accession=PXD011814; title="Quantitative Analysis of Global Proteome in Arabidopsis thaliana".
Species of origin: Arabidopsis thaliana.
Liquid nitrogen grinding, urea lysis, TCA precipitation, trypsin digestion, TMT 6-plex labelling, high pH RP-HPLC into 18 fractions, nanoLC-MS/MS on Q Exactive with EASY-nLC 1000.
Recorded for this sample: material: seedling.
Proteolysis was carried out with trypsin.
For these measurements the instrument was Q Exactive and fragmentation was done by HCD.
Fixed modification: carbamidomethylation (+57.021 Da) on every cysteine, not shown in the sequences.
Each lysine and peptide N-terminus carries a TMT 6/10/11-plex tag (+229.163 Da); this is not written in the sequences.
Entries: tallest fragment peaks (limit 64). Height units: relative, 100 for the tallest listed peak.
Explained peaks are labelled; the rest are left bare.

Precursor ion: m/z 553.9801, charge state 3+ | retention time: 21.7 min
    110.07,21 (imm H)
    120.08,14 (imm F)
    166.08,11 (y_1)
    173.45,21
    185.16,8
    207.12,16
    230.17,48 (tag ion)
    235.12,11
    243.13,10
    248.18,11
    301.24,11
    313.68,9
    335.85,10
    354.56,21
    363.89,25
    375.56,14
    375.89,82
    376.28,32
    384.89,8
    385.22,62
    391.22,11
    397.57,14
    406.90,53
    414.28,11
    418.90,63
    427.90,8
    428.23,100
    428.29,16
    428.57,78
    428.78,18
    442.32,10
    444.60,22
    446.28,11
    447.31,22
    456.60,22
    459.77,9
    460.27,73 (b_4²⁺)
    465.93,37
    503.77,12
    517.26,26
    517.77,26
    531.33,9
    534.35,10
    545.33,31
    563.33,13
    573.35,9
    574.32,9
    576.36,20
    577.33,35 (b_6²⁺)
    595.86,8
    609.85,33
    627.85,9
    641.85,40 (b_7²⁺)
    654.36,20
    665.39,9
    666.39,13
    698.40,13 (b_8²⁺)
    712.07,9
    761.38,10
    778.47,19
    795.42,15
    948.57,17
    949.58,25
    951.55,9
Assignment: QGM[+15.9949]KPHELVF
Est. probability: 90%
Other contenders: none
Molecular formula: C70[13C]8H124N16[15N]2O19S
Precursor mass error: -2.1 ppm
Share of listed intensity explained: 17%
Backbone bonds with an ion: 5 of 9
Observed mass: 1658.918 Da
Residues the ladder does not order: Q1-K4, P5-H6